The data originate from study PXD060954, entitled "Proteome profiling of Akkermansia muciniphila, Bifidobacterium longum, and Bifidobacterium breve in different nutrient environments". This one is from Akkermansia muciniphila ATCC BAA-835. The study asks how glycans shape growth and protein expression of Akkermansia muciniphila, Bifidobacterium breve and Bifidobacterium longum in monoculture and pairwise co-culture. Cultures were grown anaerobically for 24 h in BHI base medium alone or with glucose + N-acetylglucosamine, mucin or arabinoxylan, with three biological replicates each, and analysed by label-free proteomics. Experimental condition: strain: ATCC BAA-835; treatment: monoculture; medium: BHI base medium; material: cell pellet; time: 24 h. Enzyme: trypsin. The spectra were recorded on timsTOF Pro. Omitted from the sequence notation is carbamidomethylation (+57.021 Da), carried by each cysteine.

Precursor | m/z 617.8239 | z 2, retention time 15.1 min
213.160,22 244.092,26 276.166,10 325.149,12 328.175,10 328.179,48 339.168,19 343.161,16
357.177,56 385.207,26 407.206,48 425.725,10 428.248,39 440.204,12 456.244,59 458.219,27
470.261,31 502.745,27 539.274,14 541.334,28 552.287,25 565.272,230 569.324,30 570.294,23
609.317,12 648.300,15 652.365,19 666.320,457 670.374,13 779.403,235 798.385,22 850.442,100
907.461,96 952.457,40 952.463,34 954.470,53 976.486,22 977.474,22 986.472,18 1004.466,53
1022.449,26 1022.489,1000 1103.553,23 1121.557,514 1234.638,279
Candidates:
#1 IVN[Deamidated]GALTSAMTR: 99%
Mods: deamidation on N3 | Monoisotopic mass: 1233.6387 Da | Mass error: -4.4 ppm | Explained intensity: 87% | Backbone bonds with an ion: 9 of 11 | Organism: Akkermansia muciniphila
Peak identities: 213.160 -> b2, 244.092 -> int N[Deamidated]GA, 276.166 -> y2, 325.149 -> y6-NH3++, 343.161 -> int VN[Deamidated]GA, 357.177 -> int N[Deamidated]GAL, 385.207 -> b4, 407.206 -> y3, 425.725 -> y8++, 428.248 -> a5, 456.244 -> b5, 502.745 -> y10-H2O++, 541.334 -> a6, 565.272 -> y5, 569.324 -> b6, 609.317 -> prec-NH3++, 652.365 -> b7-H2O, 666.320 -> y6, 670.374 -> b7, 779.403 -> y7, 850.442 -> y8, 907.461 -> y9, 1022.489 -> y10, 1103.553 -> y11-H2O, 1121.557 -> y11, 1234.638 -> prec